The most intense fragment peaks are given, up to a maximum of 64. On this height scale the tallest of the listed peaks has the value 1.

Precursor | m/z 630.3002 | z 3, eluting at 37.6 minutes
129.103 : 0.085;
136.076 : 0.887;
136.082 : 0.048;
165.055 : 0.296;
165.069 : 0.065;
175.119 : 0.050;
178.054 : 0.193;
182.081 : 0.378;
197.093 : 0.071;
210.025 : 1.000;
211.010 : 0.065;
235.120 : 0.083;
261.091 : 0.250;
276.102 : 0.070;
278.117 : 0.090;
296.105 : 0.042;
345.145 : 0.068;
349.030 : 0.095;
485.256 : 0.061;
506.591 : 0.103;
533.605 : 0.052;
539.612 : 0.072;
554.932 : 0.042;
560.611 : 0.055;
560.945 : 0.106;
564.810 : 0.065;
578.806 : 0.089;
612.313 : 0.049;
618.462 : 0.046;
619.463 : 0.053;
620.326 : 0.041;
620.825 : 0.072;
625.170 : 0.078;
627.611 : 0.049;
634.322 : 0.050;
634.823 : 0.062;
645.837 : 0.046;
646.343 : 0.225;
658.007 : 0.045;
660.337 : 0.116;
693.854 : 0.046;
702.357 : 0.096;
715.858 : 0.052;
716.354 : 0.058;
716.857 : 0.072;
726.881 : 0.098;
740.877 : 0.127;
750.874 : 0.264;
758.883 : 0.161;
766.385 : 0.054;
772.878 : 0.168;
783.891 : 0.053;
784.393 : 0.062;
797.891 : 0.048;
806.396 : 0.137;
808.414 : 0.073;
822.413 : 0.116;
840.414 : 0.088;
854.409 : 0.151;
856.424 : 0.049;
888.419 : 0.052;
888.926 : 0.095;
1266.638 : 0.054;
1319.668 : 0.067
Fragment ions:
  136.076 Imm-Y
  182.081 y1
  750.874 y11++
  261.091 b2
  772.878 b12++
  854.409 b13++
  806.396 y12-NH3++
  888.926 y13++ isotope
  197.093 b2-CH4SO
  345.145 y2
  1266.638 y9
  888.419 y13++
  856.424 y13-CH4SO++
Match: [Acetyl]-AM[Oxidation]QPHSKKRVC[Carbamidomethyl]YYY, probability 99%
PTMs: acetylation on the N-terminus, oxidation on M2 and carbamidomethylation on C11
Molecular formula: C84H125N23O23S2
Theoretical neutral mass: 1887.8760 Da
Precursor error: +1.5 ppm
Cleavages seen: 6 of 13
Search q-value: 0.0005

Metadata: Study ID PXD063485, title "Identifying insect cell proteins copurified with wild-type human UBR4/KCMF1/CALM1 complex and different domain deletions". Organism: Trichoplusia ni. Sample conditions: strain: High Five cells; material: purified recombinant human UBR4/KCMF1/CALM1 complex with copurified insect proteins; extract: HisTrap affinity and size-exclusion purification. Protein cleavage by Asp-N. MS/MS on Orbitrap Exploris 480, fragmentation by HCD.